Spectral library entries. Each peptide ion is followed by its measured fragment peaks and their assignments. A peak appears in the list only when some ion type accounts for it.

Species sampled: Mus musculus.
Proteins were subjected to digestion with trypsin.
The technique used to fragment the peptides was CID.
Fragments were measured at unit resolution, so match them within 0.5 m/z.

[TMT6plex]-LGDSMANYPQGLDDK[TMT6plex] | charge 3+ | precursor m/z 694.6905
359.17 8 y1-NH3
376.23 100 y1
377.11 3 y1 isotope
491.14 5 y2
501.26 33 y7²⁺
541.10 14 b8²⁺
582.72 6 y8²⁺
606.11 8 y3
653.70 9 b10²⁺
673.24 11 b11-H2O²⁺
682.37 21 b11²⁺
719.25 17 y4
738.96 13 b12²⁺
1001.31 17 y7
1002.28 5 y7 isotope
1081.30 21 b8
1082.49 3 b8 isotope
Chance of being right: 99%

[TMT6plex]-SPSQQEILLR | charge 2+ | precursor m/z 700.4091
289.01 9 a1
317.05 29 b1
401.17 6 y3
514.20 31 y4
542.41 7 y9²⁺
629.18 16 b4
643.28 9 y5
691.29 96 p-H2O²⁺
757.23 11 b5
771.30 7 y6
886.25 46 b6
999.30 24 b7
1083.59 100 y9
1112.39 17 b8
1225.37 19 b9
Chance of being right: 99%